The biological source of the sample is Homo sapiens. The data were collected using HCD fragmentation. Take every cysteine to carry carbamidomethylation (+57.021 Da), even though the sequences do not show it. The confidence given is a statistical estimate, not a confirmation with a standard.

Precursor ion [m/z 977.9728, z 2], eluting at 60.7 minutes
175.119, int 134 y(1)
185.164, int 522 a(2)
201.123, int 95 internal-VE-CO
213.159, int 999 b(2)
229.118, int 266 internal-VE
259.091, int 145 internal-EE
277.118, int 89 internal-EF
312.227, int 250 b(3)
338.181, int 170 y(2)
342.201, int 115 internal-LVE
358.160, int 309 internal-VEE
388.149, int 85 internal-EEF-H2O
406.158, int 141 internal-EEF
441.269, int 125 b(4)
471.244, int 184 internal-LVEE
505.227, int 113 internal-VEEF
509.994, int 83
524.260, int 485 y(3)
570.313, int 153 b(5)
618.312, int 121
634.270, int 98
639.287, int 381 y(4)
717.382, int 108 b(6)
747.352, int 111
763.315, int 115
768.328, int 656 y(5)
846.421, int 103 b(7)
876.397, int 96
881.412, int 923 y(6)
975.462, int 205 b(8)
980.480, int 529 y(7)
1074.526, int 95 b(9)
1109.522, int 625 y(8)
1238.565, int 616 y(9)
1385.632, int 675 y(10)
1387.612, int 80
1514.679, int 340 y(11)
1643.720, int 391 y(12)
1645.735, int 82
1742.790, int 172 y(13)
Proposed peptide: VLVEEFEEVIEDWYR
P(correct): 0.99
Cleavages seen: 13 of 14
Protein match: Protein canopy homolog 3 (CNPY3, Q9BT09)
Organism: Homo sapiens
Observed mass: 1953.931 Da